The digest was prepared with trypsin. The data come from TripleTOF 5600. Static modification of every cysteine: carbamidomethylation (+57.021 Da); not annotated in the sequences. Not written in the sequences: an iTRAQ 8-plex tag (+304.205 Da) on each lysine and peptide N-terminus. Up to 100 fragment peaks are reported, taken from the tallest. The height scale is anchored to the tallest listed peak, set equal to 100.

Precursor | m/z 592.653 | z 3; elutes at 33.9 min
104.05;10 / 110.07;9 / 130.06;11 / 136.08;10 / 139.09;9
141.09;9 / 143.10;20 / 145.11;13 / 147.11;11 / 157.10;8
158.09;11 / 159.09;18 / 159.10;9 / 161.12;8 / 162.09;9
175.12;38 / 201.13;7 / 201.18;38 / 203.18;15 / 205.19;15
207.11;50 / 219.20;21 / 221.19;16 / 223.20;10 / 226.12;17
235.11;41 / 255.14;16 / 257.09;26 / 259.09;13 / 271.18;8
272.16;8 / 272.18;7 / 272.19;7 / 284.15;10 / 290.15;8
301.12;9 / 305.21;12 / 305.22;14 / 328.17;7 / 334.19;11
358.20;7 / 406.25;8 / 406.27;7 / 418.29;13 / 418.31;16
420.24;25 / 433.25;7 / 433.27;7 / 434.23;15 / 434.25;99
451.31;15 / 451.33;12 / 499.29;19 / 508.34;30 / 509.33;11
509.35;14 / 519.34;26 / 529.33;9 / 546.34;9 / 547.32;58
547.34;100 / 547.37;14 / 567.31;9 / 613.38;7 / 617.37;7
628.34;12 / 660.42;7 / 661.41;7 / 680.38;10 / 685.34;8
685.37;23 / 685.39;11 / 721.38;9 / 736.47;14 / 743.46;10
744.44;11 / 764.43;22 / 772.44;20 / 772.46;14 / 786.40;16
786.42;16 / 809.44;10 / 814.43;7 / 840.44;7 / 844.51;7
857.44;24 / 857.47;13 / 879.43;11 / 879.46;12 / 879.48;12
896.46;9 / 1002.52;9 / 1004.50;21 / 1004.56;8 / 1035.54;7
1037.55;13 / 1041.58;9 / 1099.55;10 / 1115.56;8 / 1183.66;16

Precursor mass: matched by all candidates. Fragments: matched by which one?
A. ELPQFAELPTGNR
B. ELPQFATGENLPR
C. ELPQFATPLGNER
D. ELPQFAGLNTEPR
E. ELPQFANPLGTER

Answer: B

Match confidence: very strong, 99%
Assigned peaks:
y1	175.12
y2	272.18
y4	499.29
y5	628.34
y6	685.37
y7	786.42
y8	857.44
y9	1004.50
b1	434.25
b2	547.34
b4	772.46
y1-NH3	158.09
y2-NH3	255.14
y10-NH3	1115.56
b2-H2O	529.33
a2	519.34